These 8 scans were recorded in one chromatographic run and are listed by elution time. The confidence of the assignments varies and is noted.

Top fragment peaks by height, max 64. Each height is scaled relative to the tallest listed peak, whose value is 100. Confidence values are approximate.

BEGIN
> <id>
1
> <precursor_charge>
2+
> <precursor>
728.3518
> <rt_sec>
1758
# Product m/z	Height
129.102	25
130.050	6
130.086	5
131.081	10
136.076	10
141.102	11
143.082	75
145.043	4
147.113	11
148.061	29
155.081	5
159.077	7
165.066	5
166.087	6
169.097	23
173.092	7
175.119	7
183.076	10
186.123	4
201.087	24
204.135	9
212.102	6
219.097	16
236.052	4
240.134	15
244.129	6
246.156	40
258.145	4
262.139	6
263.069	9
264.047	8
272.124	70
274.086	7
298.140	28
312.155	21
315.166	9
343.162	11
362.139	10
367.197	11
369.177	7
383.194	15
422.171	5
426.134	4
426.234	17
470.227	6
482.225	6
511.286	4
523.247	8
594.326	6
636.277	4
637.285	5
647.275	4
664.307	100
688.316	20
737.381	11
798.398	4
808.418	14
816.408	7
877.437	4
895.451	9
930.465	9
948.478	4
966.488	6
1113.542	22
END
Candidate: AAEAPAEKPAE[Methyl]ASAE
ID confidence: 80%
Next best: other, probability 20%
Measured neutral mass: 1454.689 Da
Annotated peaks: 148.06 (y1+); 219.10 (y2+); 688.32 (y7+); 816.41 (y8+); 1113.54 (y11+); 143.08 (b2+); 272.12 (b3+); 343.16 (b4+); 130.05 (y1-H2O+); 201.09 (y2-H2O+); 798.40 (y8-H2O+); 244.13 (a3+); 315.17 (a4+); 240.13 (APA internal); 298.14 (EAP internal); 312.16 (PAE[Methyl] internal); 369.18 (AEAP internal); 383.19 (PAE[Methyl]A internal); 426.23 (PAEK internal); 470.23 (PAE[Methyl]AS internal); 594.33 (PAEKPA internal)

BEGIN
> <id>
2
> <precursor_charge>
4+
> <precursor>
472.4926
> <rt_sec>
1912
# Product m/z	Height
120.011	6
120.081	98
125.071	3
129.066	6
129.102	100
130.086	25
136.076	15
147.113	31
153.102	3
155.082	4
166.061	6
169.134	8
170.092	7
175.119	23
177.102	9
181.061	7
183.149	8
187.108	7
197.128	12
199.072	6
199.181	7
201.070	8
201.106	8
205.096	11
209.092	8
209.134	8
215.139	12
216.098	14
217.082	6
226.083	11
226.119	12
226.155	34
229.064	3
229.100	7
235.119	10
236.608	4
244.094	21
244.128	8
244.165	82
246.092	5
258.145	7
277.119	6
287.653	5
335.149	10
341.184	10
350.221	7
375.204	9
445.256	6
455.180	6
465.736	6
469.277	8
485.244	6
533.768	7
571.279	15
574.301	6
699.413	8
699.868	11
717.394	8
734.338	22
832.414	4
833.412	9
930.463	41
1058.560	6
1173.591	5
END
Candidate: MNEIPKDKPVYVHC[Carbamidomethyl]R at M+1
ID confidence: 99%
Next best: n/a
Theoretical neutral mass: 1884.9339 Da; Share of listed intensity explained: 22%; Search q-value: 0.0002; Protein: Coenzyme A disulfide reductase, putative (TDE_0153, Q73RD6); Measured neutral mass: 1885.941 Da (M+1 peak)
Annotated peaks: 175.12 (y1+); 335.15 (y2+); 236.61 (y3++); 571.28 (y4+); 734.34 (y5+); 833.41 (y6+); 930.46 (y7+); 465.74 (y7++); 1058.56 (y8+); 1173.59 (y9+); 699.87 (y11++); 246.09 (b2+); 455.18 (y3-NH3+); 229.06 (b2-NH3+); 341.18 (PKD internal); 469.28 (PKDK internal); 136.08 (imm Y)

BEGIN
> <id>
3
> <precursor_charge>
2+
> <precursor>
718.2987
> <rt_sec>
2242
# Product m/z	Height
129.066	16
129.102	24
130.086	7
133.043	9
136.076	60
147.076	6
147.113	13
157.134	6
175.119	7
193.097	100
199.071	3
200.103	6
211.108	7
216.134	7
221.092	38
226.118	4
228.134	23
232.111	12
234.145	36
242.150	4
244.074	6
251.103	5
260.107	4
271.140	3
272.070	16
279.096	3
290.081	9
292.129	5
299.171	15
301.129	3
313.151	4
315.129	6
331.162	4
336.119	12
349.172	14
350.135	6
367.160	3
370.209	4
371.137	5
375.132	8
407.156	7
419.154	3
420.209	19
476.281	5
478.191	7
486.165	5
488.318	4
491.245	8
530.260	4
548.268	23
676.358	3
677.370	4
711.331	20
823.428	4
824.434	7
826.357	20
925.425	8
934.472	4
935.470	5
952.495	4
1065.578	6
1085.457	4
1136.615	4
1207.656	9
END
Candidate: GYEC[Carbamidomethyl]VDYGAADSK at M+1
ID confidence: 99%
Next best: n/a
Theoretical neutral mass: 1433.5769 Da; Share of listed intensity explained: 75%; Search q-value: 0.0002; Protein: Ribose 5-phosphate isomerase B (rpiB, Q73QU1); Measured neutral mass: 1434.583 Da (M+1 peak)
Annotated peaks: 147.11 (y1+); 234.15 (y2+); 349.17 (y3+); 420.21 (y4+); 491.25 (y5+); 548.27 (y6+); 711.33 (y7+); 826.36 (y8+); 925.43 (y9+); 1085.46 (y10+); 221.09 (b2+); 350.14 (b3+); 129.10 (y1-H2O+); 130.09 (y1-NH3+); 216.13 (y2-H2O+); 331.16 (y3-H2O+); 530.26 (y6-H2O+); 193.10 (a2+); 129.07 (GA internal); 200.10 (GAA internal); 232.11 (C[Carbamidomethyl]V-CO internal); 251.10 (DY-CO internal); 260.11 (C[Carbamidomethyl]V internal); 272.07 (EC[Carbamidomethyl]-H2O internal); 279.10 (DY internal); 290.08 (EC[Carbamidomethyl] internal); 292.13 (YGA internal); 315.13 (GAAD internal); 336.12 (DYG internal); 375.13 (C[Carbamidomethyl]VD internal); 407.16 (DYGA internal); 133.04 (imm C(cam)); 136.08 (imm Y)

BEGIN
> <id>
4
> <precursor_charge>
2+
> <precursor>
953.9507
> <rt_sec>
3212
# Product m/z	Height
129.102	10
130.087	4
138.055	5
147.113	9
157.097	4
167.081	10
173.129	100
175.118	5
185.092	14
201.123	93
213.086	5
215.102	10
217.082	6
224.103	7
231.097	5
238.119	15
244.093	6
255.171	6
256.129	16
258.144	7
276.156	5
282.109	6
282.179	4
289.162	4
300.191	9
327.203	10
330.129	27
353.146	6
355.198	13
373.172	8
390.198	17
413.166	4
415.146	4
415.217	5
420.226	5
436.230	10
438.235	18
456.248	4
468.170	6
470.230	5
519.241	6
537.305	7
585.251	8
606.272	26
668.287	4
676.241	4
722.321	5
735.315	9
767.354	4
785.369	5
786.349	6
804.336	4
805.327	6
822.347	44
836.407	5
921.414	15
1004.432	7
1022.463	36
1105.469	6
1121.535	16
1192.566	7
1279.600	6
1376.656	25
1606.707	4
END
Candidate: SLVDDPSAVTVSESENEK at M+1
ID confidence: 99%
Next best: n/a
Theoretical neutral mass: 1904.8851 Da; Share of listed intensity explained: 80%; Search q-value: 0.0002; Protein: RNA-binding protein KhpA (khpA, Q73PB7); Measured neutral mass: 1905.887 Da (M+1 peak)
Annotated peaks: 147.11 (y1+); 276.16 (y2+); 390.20 (y3+); 519.24 (y4+); 606.27 (y5+); 735.32 (y6+); 822.35 (y7+); 921.41 (y8+); 1022.46 (y9+); 1121.54 (y10+); 1192.57 (y11+); 1279.60 (y12+); 1376.66 (y13+); 1606.71 (y15+); 201.12 (b2+); 300.19 (b3+); 415.22 (b4+); 785.37 (b8+); 129.10 (y1-H2O+); 130.09 (y1-NH3+); 258.14 (y2-H2O+); 373.17 (y3-NH3+); 804.34 (y7-H2O+); 805.33 (y7-NH3+); 282.18 (b3-H2O+); 767.35 (b8-H2O+); 173.13 (a2+); 157.10 (PS-CO internal); 167.08 (PS-H2O internal); 185.09 (PS internal); 213.09 (DP internal); 215.10 (VD internal); 217.08 (SE internal); 238.12 (PSA-H2O internal); 244.09 (EN internal); 256.13 (PSA internal); 330.13 (VDD internal); 355.20 (PSAV internal); 415.15 (DDPS internal); 456.25 (PSAVT internal)

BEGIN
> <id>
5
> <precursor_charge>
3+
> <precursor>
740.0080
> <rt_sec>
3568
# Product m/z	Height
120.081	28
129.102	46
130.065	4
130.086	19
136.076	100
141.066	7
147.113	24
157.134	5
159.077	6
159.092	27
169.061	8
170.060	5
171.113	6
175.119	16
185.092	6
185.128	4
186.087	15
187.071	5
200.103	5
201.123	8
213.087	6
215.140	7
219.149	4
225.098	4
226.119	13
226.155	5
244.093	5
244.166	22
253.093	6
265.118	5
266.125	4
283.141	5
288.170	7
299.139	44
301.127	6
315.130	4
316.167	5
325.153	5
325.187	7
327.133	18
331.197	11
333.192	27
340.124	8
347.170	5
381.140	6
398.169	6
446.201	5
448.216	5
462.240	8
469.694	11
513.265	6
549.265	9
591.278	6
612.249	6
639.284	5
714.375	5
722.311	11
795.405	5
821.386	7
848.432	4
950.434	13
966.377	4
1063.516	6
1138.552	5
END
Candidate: YYYHSDHLGSAQFVTDWK at M+1
ID confidence: 99%
Next best: n/a
Theoretical neutral mass: 2215.9963 Da; Share of listed intensity explained: 63%; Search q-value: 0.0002; Measured neutral mass: 2217.002 Da (M+1 peak)
Annotated peaks: 147.11 (y1+); 333.19 (y2+); 448.22 (y3+); 549.27 (y4+); 795.41 (y6+); 462.24 (y7++); 1138.55 (y10+); 327.13 (b2+); 966.38 (b7+); 612.25 (b10++); 129.10 (y1-H2O+); 130.09 (y1-NH3+); 316.17 (y2-NH3+); 1063.52 (y9-H2O+); 299.14 (a2+); 141.07 (SA-H2O internal); 159.08 (SA internal); 171.11 (LG internal); 200.10 (AQ internal); 201.12 (VT internal); 225.10 (HS internal); 253.09 (DH internal); 301.13 (YH internal); 340.12 (HSD internal); 347.17 (AQF internal); 120.08 (imm F); 136.08 (imm Y); 159.09 (imm W)

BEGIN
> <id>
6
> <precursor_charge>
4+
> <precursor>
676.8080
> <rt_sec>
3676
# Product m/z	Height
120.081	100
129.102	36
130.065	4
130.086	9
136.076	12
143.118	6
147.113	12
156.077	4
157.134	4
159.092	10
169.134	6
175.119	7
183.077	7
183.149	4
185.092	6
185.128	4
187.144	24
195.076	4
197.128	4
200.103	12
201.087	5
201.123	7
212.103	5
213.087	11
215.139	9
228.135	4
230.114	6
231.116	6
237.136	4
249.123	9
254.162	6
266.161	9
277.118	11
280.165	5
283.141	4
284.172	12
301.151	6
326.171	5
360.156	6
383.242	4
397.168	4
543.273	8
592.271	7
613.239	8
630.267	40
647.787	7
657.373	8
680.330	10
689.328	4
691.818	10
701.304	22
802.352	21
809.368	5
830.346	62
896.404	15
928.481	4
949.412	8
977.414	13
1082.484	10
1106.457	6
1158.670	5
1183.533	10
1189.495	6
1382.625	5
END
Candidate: RPC[Carbamidomethyl]TDAEFETIAQTWSEHC[Carbamidomethyl]VHK at M+2
ID confidence: 99%
Next best: n/a
Theoretical neutral mass: 2701.2013 Da; Share of listed intensity explained: 82%; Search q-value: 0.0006; Protein: Phosphoribosylformylglycinamidine synthase subunit PurL (purL, Q73N76); Measured neutral mass: 2703.203 Da (M+2 peak)
Annotated peaks: 147.11 (y1+); 284.17 (y2+); 383.24 (y3+); 543.27 (y4+); 680.33 (y5+); 809.37 (y6+); 896.40 (y7+); 1082.48 (y8+); 1183.53 (y9+); 592.27 (y9++); 1382.63 (y11+); 691.82 (y11++); 254.16 (b2+); 630.27 (b5+); 701.30 (b6+); 830.35 (b7+); 977.41 (b8+); 1106.46 (b9+); 129.10 (y1-H2O+); 130.09 (y1-NH3+); 266.16 (y2-H2O+); 647.79 (y10-NH3++); 237.14 (b2-NH3+); 397.17 (b3-NH3+); 613.24 (b5-NH3+); 1189.50 (b10-H2O+); 802.35 (b14-NH3++); 157.13 (IA-CO internal); 183.08 (AE-H2O internal); 185.13 (IA internal); 187.14 (TI-CO internal); 197.13 (TI-H2O internal); 200.10 (AQ internal); 201.09 (AE internal); 212.10 (QT-H2O internal); 215.14 (TI internal); 230.11 (QT internal); 249.12 (EF-CO internal); 277.12 (EF internal); 283.14 (AQT-H2O internal); 301.15 (AQT internal); 120.08 (imm F); 159.09 (imm W)

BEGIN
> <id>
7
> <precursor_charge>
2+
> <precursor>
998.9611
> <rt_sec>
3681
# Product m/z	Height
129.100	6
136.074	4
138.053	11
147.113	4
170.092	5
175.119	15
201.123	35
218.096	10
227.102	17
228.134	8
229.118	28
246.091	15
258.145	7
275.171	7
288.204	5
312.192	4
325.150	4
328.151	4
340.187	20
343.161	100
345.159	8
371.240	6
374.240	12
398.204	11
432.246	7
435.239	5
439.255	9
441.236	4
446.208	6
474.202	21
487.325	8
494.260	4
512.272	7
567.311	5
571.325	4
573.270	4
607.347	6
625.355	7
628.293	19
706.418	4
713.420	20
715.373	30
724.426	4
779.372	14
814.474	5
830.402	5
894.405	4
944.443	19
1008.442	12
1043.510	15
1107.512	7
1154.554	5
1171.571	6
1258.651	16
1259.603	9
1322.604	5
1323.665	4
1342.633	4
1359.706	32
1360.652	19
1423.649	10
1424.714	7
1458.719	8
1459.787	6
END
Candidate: DINMVTSQVNDGSAEM[Oxidation]LR at M+1
ID confidence: 99%
Next best: n/a
Theoretical neutral mass: 1994.9037 Da; Share of listed intensity explained: 51%; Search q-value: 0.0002; Protein: Methyl-accepting chemotaxis protein (TDE_0181, Q73RB0); Measured neutral mass: 1995.908 Da (M+1 peak)
Annotated peaks: 175.12 (y1+); 288.20 (y2+); 435.24 (y3+); 779.37 (y7+); 894.41 (y8+); 1008.44 (y9+); 1107.51 (y10+); 1322.60 (y12+); 1423.65 (y13+); 229.12 (b2+); 343.16 (b3+); 474.20 (b4+); 573.27 (b5+); 371.24 (y3-CH4SO+); 715.37 (y7-CH4SO+); 830.40 (y8-CH4SO+); 944.44 (y9-CH4SO+); 1043.51 (y10-CH4SO+); 1171.57 (y11-CH4SO+); 1458.72 (y14-CH4SO+); 325.15 (b3-H2O+); 201.12 (a2+); 446.21 (a4+); 345.16 (NMV internal)

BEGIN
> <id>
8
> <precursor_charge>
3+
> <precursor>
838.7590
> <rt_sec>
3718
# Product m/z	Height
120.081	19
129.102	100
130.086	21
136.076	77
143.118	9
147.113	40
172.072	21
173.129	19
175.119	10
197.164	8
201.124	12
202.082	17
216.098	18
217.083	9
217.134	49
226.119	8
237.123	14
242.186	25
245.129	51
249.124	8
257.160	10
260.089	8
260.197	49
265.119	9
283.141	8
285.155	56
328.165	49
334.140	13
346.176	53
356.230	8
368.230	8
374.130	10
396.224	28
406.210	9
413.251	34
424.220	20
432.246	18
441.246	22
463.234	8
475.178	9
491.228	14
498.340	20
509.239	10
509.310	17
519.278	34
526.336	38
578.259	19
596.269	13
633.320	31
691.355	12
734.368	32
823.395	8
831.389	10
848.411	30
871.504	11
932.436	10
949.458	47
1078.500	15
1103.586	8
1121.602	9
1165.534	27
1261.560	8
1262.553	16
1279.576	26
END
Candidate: LKNGIPFTYSINSETNTNSGDIK at M+1
ID confidence: 99%
Next best: n/a
Theoretical neutral mass: 2512.2445 Da; Share of listed intensity explained: 86%; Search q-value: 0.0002; Protein: Outer membrane protein beta-barrel domain-containing protein (TDE_2674, Q73JA1); Measured neutral mass: 2513.255 Da (M+1 peak)
Annotated peaks: 147.11 (y1+); 260.20 (y2+); 432.25 (y4+); 519.28 (y5+); 633.32 (y6+); 734.37 (y7+); 848.41 (y8+); 949.46 (y9+); 1078.50 (y10+); 1165.53 (y11+); 1279.58 (y12+); 242.19 (b2+); 356.23 (b3+); 413.25 (b4+); 526.34 (b5+); 871.50 (b8+); 1121.60 (b10+); 129.10 (y1-H2O+); 130.09 (y1-NH3+); 831.39 (y8-NH3+); 932.44 (y9-NH3+); 1261.56 (y12-H2O+); 1262.55 (y12-NH3+); 396.22 (b4-NH3+); 509.31 (b5-NH3+); 1103.59 (b10-H2O+); 498.34 (a5+); 172.07 (NG internal); 173.13 (SI-CO internal); 201.12 (SI internal); 202.08 (NS internal); 216.10 (TN internal); 217.08 (SE internal); 217.13 (PF-CO internal); 237.12 (TY-CO internal); 245.13 (PF internal); 249.12 (FT internal); 260.09 (SGD internal); 265.12 (TY internal); 285.16 (NGI internal); 328.17 (PFT-H2O internal); 346.18 (PFT internal); 374.13 (NSGD internal); 509.24 (PFTY internal); 596.27 (PFTYS internal); 120.08 (imm F); 136.08 (imm Y)

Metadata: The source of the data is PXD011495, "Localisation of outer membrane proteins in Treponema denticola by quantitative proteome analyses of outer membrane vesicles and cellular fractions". Sampled organism(s): Treponema denticola ATCC 35405. Conditions of this sample: strain: ATCC 35405. Digestion: trypsin. The mass spectrometer used for acquisition was Q Exactive.